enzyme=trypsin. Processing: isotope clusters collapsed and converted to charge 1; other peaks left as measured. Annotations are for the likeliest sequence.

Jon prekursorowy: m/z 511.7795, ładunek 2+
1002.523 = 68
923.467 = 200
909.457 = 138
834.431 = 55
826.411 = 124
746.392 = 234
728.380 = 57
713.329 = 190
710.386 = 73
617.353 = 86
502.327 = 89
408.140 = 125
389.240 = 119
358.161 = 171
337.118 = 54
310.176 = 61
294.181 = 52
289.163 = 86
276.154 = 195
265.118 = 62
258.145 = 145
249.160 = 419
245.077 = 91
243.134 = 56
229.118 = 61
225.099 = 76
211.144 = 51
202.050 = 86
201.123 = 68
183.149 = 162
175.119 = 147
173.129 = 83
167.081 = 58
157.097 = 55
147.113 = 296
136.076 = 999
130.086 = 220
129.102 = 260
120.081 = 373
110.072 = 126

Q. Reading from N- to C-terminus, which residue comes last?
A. K, that is, lysine.

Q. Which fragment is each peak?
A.
147.113: y1
276.154: y2
389.240: y3
502.327: y4
617.353: y5
746.392: y6
909.457: y7
129.102: y1-18
130.086: y1-17
258.145: y2-18
728.380: y6-18
249.160: a2
201.123: int DL-28
229.118: int DL
243.134: int LE
245.077: int ED
358.161: int EDL
408.140: int YED
136.076: imm. Y

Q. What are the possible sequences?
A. LYEDLLEK
Confidence: highly likely, 90%

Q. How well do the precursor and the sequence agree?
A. Using the theoretical m/z of 511.7739, one obtains an error of +11.0 ppm.

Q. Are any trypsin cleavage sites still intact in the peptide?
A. Zero.